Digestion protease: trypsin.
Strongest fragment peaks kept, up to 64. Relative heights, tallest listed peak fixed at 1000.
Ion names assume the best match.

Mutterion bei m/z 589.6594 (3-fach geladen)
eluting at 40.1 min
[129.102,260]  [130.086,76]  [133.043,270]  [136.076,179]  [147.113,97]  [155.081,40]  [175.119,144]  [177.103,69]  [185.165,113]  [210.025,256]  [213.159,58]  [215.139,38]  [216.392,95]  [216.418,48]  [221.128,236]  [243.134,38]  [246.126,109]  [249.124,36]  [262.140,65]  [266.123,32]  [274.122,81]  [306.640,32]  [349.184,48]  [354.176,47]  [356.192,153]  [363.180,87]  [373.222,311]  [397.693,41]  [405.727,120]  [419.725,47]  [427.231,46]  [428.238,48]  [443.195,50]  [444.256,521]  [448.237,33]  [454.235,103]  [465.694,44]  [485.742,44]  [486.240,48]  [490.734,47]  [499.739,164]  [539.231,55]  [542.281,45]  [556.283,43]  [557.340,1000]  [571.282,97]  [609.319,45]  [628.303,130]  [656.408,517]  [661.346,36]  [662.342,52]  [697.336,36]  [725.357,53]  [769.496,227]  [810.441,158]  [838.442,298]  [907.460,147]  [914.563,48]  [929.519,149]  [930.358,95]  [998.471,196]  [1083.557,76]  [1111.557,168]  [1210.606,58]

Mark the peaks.
175.119 (y1), 373.222 (y3), 444.256 (y4), 557.340 (y5), 656.408 (y6), 769.496 (y7), 929.519 (y8), 243.134 (b2), 571.282 (b5), 628.303 (b6), 725.357 (b7), 363.180 (b7++), 838.442 (b8), 419.725 (b8++), 998.471 (b9), 499.739 (b9++), 1111.557 (b10), 556.283 (b10++), 356.192 (y3-NH3), 427.231 (y4-NH3), 354.176 (b7-H2O++), 490.734 (b9-H2O++), 215.139 (a2), 810.441 (a8), 1083.557 (a10), 155.081 (internal-GP), 185.165 (internal-LV-CO), 213.159 (internal-LV), 246.126 (internal-IC[+57.0215]-CO), 274.122 (internal-IC[+57.0215]), 133.043 (Imm-C(cam))

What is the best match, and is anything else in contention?
LERGDGPIC[+57.0215]LVLAPTR - secure, 99%

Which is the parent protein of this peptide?
Probable ATP-dependent RNA helicase DDX5 (DDX5, P17844), residues 162 to 177; the same sequence is also encoded elsewhere (other genes: 1).

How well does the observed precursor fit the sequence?
+3.1 ppm, based on a calculated m/z of 589.6576.

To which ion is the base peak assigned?
m/z 557.340 is y5: the last 5 residues (LAPTR), charge 1+.